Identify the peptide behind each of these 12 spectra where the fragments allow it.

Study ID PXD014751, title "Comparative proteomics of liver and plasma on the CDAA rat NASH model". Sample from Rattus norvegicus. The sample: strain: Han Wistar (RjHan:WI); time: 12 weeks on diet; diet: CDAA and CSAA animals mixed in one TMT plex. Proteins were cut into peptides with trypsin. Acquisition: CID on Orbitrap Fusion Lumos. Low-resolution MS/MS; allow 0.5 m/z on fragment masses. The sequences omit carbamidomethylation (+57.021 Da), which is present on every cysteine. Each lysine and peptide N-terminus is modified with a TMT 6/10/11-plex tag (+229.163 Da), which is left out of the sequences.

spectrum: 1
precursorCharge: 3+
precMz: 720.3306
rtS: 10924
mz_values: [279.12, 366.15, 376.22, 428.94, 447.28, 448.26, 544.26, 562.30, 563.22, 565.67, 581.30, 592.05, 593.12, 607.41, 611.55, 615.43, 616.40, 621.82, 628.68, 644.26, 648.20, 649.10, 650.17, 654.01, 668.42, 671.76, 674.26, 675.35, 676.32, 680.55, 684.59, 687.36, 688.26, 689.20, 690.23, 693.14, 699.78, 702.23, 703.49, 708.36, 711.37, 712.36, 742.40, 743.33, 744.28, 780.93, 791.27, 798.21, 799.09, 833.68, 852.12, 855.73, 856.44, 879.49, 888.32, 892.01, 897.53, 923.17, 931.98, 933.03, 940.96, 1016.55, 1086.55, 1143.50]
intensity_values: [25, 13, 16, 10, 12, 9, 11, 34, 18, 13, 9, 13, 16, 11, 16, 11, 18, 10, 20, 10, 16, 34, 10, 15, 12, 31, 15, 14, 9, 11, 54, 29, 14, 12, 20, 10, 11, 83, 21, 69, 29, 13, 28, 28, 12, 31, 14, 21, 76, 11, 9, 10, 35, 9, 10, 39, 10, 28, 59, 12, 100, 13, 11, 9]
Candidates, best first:
1. DAEVVLCGGTESMSQSPY (very high, 99%)
Interpreted peaks:
b16 2+ 940.96
y7 799.09
b16-H2O 2+ 931.98
b6 856.44
b13-H2O 2+ 780.93
b11-H2O 2+ 671.76
b5 743.33
y2 279.12
b10 2+ 616.40
y3 366.15
b7 1016.55
b9 2+ 565.67
b5 M+1 744.28
b14 2+ 833.68
b10-H2O 2+ 607.41
y10 1086.55
b15 2+ 897.53
b4 644.26
y5 581.30
y11 1143.50

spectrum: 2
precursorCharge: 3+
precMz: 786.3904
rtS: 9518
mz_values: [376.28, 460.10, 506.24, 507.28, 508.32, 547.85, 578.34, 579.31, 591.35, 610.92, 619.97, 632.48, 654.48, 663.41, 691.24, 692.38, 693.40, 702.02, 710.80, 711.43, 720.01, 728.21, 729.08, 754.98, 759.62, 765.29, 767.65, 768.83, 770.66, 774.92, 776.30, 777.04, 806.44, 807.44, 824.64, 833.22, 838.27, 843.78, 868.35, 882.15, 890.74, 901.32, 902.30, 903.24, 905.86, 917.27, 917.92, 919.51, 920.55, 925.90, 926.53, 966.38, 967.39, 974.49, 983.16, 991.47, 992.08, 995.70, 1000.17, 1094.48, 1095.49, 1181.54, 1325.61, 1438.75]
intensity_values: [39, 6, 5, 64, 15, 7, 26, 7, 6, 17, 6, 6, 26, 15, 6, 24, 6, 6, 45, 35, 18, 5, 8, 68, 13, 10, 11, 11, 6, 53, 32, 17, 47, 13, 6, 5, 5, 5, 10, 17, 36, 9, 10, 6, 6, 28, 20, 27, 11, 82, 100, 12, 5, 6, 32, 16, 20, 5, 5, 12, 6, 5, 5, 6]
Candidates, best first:
1. EN(+0.98)GCFQQSGSLLNNAMK (high, 95%)
Interpreted peaks:
b15 2+ 925.90
y2 507.28
y5 806.44
b11-H2O 2+ 710.80
y1 376.28
b14 2+ 890.74
b12 2+ 776.30
y6 919.51
b10-H2O 2+ 654.48
y3 578.34
y4 692.38
b11 2+ 720.01
b9-H2O 2+ 610.92
b10 2+ 663.41
y2 M+1 508.32
y5 M+1 807.44
b6 966.38
b7 1094.48
y6 M+1 920.55
b12-H2O 2+ 767.65
y3 M+1 579.31
b11 1438.75
b9 2+ 619.97
y4 M+1 693.40
y10 2+ 632.48
b8 2+ 591.35
b7 M+1 1095.49
b4 691.24
b6 M+1 967.39
b8 1181.54
b5 838.27
y16 2+ 1000.17
b10 1325.61

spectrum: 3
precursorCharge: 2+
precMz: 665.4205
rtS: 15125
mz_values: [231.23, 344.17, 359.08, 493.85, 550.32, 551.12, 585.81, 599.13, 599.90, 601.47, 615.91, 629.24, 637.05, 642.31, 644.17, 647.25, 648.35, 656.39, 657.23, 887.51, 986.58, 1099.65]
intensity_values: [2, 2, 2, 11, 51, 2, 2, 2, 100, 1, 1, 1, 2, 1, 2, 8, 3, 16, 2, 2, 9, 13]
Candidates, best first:
1. LLGNM(+15.99)IVIVL (high, 85%)
Interpreted peaks:
precursor-H2O 2+ 656.39
b8 1099.65
b7 986.58
y2 231.23
b6 887.51
y3 344.17

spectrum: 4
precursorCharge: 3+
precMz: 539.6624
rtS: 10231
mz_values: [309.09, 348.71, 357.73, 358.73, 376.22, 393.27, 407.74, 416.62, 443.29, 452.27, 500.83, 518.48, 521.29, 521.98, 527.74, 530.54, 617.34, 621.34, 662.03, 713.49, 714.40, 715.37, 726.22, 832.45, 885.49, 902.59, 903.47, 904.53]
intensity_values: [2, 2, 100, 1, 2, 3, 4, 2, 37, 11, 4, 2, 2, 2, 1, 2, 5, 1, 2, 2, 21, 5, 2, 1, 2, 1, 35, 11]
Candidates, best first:
1. AFLGLTAPPGSK (high, 90%)
Interpreted peaks:
y5 2+ 357.73
b7-H2O 2+ 443.29
b7 903.47
y5 714.40
b7 2+ 452.27
b7 M+1 904.53
y4 617.34
y5 M+1 715.37
b6-H2O 2+ 407.74
y6 2+ 393.27

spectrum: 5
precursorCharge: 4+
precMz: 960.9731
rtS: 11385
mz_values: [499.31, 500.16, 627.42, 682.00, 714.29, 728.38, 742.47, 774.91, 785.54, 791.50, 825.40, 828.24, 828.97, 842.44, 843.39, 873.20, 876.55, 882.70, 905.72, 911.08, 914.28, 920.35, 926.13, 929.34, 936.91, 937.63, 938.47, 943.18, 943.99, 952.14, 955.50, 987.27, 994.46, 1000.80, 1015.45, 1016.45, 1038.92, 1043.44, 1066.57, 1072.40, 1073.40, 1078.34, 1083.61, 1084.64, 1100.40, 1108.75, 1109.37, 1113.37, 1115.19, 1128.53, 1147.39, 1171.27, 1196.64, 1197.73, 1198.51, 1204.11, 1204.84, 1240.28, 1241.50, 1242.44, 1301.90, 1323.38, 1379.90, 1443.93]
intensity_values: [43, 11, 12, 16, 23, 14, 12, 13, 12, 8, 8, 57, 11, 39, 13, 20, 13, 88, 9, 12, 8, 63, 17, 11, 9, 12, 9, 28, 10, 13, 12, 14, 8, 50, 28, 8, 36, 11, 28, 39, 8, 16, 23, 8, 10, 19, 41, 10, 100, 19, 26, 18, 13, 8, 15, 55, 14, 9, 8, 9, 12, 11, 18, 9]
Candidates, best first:
1. TGNPN(+0.98)GEDLPHWPVLDHDEQYLQLNTQPAVGR (moderate, 80%)
2. TGN(+0.98)PNGEDLPHWPVLDHDEQYLQLNTQPAVGR (very low, 15%)
The site of the modification is ambiguous.
Interpreted peaks under the best match:
b27 3+ 1115.19
b21 3+ 882.70
b22 3+ 920.35
b20 3+ 828.24
b30 3+ 1204.11
b24 3+ 1000.80
y5 499.31
b26 3+ 1072.40
y8 842.44
b25 3+ 1038.92
y10-NH3 1066.57
b8 1015.45
y20 2+ or b28 3+ 1147.39
b5 714.29
y10 1083.61
b14 2+ or y22 3+ 873.20
b9 1128.53
b22 2+ 1379.90
y16-H2O 2+ 926.13
b11 2+ 682.00
b16 2+ 987.27
y7 728.38
y8 M+1 843.39
y11 1196.64
b12 2+ 774.91
y9 955.50
y6 627.42
b21 2+ 1323.38
y5 M+1 500.16
y27 3+ 1043.44
b18 2+ 1113.37
b23 2+ 1443.93
y21 2+ 1240.28
y8-NH3 825.40
b8 M+1 1016.45
y10 M+1 1084.64
y11 M+1 1197.73

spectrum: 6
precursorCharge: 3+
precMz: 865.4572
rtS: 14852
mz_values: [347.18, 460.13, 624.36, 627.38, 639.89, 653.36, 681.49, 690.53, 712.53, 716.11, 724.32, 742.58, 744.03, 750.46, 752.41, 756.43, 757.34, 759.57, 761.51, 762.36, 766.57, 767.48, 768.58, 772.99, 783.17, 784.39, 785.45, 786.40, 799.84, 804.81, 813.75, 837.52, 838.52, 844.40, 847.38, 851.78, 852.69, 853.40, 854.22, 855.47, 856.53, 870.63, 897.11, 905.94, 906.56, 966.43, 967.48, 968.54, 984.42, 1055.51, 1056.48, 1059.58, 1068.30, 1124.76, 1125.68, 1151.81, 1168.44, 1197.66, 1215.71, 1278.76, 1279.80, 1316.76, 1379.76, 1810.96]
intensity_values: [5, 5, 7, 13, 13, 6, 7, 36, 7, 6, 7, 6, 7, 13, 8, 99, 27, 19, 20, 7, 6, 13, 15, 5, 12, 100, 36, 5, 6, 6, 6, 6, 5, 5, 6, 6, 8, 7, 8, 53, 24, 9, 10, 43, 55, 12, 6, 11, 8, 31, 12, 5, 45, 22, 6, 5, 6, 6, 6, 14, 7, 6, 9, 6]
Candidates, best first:
1. ALNVEPD(-18.01)GTGLTCSLAPNILSQL (moderate, 70%)
2. ALNVEPDGT(-18.01)GLTCSLAPNILSQL (very low, 20%)
The site of the modification is ambiguous.
Interpreted peaks under the best match:
y7 784.39
b5 756.43
y8 855.47
b19 2+ 1068.30
b16 2+ 905.94
b12 2+ 690.53
y7 M+1 785.45
y10 1055.51
b5 M+1 757.34
y8 M+1 856.53
b20 2+ 1124.76
b13-H2O 2+ 761.51
b11 1278.76
b11 2+ 639.89
y7-NH3 767.48
b4 627.38
y10 M+1 1056.48
y9 968.54
b16-H2O 2+ 897.11
b15 2+ 870.63
b12 1379.76
b6 853.40
b12-H2O 2+ 681.49
b11 M+1 1279.80
b14-H2O 2+ 804.81
b16 1810.96
y8-H2O 837.52
y11-H2O 1197.66
y12 1316.76
y11 1215.71
y3 347.18
y4 460.13

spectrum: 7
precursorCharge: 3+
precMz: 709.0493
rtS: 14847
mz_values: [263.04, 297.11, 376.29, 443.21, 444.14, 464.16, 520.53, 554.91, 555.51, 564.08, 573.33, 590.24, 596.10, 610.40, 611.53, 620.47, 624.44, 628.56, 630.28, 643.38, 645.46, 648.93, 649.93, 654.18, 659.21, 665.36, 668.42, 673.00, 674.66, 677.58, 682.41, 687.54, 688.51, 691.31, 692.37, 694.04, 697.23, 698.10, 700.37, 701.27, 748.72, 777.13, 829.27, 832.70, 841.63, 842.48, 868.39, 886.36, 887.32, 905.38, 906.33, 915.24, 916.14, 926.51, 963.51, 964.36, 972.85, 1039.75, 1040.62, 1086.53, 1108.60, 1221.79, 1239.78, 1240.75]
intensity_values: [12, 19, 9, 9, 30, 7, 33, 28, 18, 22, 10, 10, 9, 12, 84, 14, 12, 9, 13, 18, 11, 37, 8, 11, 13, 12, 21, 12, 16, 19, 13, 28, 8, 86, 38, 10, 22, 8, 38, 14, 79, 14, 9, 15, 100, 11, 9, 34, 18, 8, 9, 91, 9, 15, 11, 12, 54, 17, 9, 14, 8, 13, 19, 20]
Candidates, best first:
1. VLILGSGGLSIGQAGEFDY (high, 90%)
Interpreted peaks:
b16 2+ 841.63
b17 2+ 915.24
b11-H2O 2+ 611.53
b14 2+ 748.72
b18 2+ 972.85
b12 2+ 648.93
y8 886.36
b9 2+ 520.53
y3 444.14
b10-H2O 2+ 554.91
b10 2+ 564.08
b4 668.42
y2 297.11
b11 1239.78
y8 M+1 887.32
b9 1039.75
b8 926.51
b16-H2O 2+ 832.70
b15 2+ 777.13
b11 2+ 620.47
y6 701.27
y10 1086.53
y5 630.28
b11-H2O 1221.79
b18-H2O 2+ 963.51
y4 573.33
y8-H2O 868.39
y7 829.27
b9 M+1 1040.62

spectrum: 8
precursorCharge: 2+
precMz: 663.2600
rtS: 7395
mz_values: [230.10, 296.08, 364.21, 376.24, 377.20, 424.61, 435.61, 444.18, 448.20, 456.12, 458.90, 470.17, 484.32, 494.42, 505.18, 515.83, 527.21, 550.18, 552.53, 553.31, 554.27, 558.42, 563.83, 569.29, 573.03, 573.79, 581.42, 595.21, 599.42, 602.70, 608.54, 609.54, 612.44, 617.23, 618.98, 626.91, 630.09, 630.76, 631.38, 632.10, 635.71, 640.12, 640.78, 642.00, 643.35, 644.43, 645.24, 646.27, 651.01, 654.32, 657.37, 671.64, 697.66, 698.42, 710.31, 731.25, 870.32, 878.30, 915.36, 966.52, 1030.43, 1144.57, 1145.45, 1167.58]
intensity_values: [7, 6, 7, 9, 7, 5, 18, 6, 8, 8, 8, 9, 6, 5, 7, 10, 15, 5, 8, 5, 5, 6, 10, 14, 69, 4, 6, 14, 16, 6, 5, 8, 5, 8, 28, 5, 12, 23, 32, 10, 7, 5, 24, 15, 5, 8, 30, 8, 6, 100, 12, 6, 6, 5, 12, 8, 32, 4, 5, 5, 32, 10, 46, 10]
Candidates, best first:
1. AFM(+15.99)DCCNY (very high, 99%)
Interpreted peaks:
precursor-H2O 2+ 654.32
b5 870.32
b6 1030.43
b3 595.21
b4 710.31
b7 1144.57
y3 456.12
b2 448.20
y5 731.25
y2 296.08
y6 878.30

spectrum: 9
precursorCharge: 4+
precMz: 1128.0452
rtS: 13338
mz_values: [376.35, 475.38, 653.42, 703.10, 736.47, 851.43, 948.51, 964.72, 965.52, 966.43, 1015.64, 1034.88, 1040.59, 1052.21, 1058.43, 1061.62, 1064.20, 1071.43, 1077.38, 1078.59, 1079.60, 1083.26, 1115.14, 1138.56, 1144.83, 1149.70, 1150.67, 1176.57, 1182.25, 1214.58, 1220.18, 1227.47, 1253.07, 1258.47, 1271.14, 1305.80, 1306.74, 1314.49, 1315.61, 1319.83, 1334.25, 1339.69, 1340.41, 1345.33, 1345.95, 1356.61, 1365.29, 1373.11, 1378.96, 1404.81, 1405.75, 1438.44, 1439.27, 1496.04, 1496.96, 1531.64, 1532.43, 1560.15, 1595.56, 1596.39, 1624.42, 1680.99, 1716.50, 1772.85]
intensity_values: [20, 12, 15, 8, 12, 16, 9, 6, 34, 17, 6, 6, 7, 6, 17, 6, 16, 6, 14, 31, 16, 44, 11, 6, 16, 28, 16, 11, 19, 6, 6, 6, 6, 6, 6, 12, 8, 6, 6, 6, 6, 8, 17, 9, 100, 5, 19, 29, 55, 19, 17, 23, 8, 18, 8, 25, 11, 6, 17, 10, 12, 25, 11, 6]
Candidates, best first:
1. GILGYTEDQVVSCDFN(+0.98)SNSHSSTFDAGAGIALNDNFVK (low, 45%)
2. GILGYTEDQVVSCDFNSN(+0.98)SHSSTFDAGAGIALNDNFVK (very low, 20%)
3. GILGYTEDQ(+0.98)VVSCDFNSNSHSSTFDAGAGIALNDNFVK (very low, 5%)
The site of the modification is ambiguous.
Interpreted peaks under the best match:
y6 965.52
y7 or b8 1078.59
y8 1149.70
b26 2+ 1531.64
b30 2+ 1680.99
y1 376.35
b11 1404.81
b23 2+ 1365.29
b25 2+ 1496.04
y6 M+1 966.43
b28 2+ 1595.56
b11 M+1 1405.75
y30 3+ 1144.83
y8 M+1 1150.67
y5 851.43
b10 2+ 653.42
y2 475.38
b10 or b22-H2O 2+ 1305.80
y4 736.47
b29 2+ 1624.42
y30 2+ or b31 2+ 1716.50
y6-NH3 948.51
b11 2+ 703.10
b20 2+ 1227.47
b27 2+ 1560.15
b32 2+ 1772.85
y10 1319.83
b22 2+ 1314.49
y7-NH3 1061.62
b21 2+ 1271.14

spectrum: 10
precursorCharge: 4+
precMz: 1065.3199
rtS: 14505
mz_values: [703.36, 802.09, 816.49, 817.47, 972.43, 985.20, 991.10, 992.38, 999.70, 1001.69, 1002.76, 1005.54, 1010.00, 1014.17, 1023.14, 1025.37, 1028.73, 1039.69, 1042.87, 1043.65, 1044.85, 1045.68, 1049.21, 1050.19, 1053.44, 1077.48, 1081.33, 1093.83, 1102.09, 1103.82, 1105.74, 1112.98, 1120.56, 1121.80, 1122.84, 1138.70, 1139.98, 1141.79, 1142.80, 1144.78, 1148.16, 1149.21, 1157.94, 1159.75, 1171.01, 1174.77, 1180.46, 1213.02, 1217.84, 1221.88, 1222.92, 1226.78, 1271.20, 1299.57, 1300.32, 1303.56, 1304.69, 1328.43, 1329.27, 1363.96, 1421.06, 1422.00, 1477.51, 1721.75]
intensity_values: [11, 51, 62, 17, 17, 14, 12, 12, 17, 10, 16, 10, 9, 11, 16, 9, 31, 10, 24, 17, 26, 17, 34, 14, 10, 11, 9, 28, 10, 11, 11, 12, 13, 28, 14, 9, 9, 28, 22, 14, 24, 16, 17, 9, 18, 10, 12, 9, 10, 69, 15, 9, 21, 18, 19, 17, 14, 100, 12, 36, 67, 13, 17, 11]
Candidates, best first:
1. NIM(+15.99)VIPDLYLNAGGVTVSYFEWLKNLNHVSYGR selected as M+1 (high, 90%)
Interpreted peaks:
y21 2+ 1328.43
y18 2+ 1221.88
y23 2+ 1421.06
b5 816.49
b12 2+ 802.09
y22 2+ 1363.96
b7 1028.73
y16 2+ 1121.80
b8 1141.79
b8 M+1 1142.80
y19 2+ 1271.20
y24 2+ 1477.51
b5 M+1 817.47
b4 703.36
y28 2+ 1721.75

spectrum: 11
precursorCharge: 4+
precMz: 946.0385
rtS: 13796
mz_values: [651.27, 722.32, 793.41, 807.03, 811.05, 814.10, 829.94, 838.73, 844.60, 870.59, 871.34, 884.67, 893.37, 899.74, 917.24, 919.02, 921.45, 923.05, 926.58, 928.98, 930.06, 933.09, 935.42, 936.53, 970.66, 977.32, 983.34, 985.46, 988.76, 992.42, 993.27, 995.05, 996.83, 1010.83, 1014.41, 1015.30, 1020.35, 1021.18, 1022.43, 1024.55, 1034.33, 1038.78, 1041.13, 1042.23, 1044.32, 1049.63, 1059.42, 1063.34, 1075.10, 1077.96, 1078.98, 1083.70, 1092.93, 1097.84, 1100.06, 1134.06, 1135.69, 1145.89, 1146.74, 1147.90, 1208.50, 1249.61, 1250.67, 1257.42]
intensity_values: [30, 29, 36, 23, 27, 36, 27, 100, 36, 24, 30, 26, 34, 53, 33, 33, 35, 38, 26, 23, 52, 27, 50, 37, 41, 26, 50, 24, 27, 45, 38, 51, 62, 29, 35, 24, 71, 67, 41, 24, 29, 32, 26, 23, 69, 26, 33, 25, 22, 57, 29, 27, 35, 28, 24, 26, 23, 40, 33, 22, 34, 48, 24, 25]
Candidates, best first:
1. LLGNMIVIVLGHHLGKEFTPCAQAAFQK selected as M+1 (very high, 99%)
Interpreted peaks:
y15 2+ or b16 2+ 1077.96
y9 1249.61
y7 992.42
y22 3+ or b7 970.66
b13 2+ or y12 2+ 814.10
y5 793.41
y6 921.45
y3 651.27
y4 722.32
b8 1083.70
b19-H2O 2+ 1257.42
b14 2+ 870.59
y9 M+1 1250.67

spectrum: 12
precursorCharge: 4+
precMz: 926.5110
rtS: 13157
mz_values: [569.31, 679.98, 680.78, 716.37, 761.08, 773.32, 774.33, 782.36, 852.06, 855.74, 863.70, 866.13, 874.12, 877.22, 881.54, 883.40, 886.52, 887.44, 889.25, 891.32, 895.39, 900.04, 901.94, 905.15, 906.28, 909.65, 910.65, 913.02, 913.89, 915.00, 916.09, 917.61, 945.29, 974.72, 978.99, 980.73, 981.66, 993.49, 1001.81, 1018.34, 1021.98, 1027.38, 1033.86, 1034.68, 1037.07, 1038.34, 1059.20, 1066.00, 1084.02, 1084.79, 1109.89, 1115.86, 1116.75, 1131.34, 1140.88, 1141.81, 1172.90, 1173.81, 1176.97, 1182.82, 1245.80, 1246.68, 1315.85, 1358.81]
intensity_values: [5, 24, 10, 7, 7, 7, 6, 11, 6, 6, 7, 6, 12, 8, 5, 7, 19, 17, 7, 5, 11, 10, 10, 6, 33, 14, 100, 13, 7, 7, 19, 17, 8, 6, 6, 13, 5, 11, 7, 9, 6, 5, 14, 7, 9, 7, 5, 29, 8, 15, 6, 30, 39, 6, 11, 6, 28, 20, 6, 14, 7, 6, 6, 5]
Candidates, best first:
1. EPLFGISTGNIITGLAAGAKSYKM(+15.99)SMANR selected as M+1 (low, 45%)
2. EPLFGISTGNIITGLAAGAKSYKMSM(+15.99)ANR selected as M+1 (low, 45%)
3. EPLFGISTGNIITGLAAGAKSYKM(+15.99)SMAN(+0.98)R (very low, 5%)
Interpreted peaks under the best match:
y22 3+ 910.65
y16 2+ 1066.00
y18 2+ 1172.90
b11 2+ 679.98
b6 886.52
y12 2+ 909.65
y14 2+ 980.73
b23 3+ 993.49
y18 3+ 782.36
y15 2+ 1037.07
y13 2+ 945.29
b4 716.37
b5 773.32
b11 1358.81
b3 569.31